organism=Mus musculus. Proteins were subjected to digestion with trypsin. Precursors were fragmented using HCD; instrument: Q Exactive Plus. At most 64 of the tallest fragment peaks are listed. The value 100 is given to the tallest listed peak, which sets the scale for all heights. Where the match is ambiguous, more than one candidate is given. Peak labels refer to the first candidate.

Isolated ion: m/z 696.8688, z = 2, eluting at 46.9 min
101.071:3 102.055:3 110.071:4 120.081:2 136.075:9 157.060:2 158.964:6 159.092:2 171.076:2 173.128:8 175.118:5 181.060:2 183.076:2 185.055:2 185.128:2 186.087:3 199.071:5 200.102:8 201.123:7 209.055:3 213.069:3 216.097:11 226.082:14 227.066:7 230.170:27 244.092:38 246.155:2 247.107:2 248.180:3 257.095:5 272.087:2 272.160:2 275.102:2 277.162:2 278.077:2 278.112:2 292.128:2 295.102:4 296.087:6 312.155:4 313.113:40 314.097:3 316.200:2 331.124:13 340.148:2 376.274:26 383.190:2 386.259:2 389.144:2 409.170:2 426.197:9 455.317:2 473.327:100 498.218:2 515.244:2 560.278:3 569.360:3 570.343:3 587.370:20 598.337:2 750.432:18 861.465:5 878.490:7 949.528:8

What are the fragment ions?
376.27 [y1], 473.33 [y2], 587.37 [y3], 750.43 [y4], 878.49 [y5], 949.53 [y6], 244.09 [b2], 331.12 [b3], 515.24 [b5], 455.32 [y2-H2O], 569.36 [y3-H2O], 570.34 [y3-NH3], 861.47 [y5-NH3], 226.08 [b2-H2O], 227.07 [b2-NH3], 313.11 [b3-H2O], 314.10 [b3-NH3], 426.20 [b4-H2O], 498.22 [b5-NH3], 216.10 [a2], 173.13 [internal SL-CO], 185.13 [internal LA], 200.10 [internal AQ], 201.12 [internal SL], 272.16 [internal SLA], 278.11 [internal YN], 292.13 [internal QY], 101.07 [imm Q], 102.06 [imm E], 136.08 [imm Y], 230.17 [cleaved tag]

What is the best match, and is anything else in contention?
NESLAQYNPK[TMT6plex]
ID confidence: 0.99

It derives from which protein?
Phosphatidylinositol 3-kinase regulatory subunit alpha (Pik3r1, P26450), residues 410 to 419.

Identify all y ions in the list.
y1, y2, y3, y4, y5 and y6.

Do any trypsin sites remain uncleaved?
The peptide contains none.

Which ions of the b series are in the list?
b2, b3 and b5.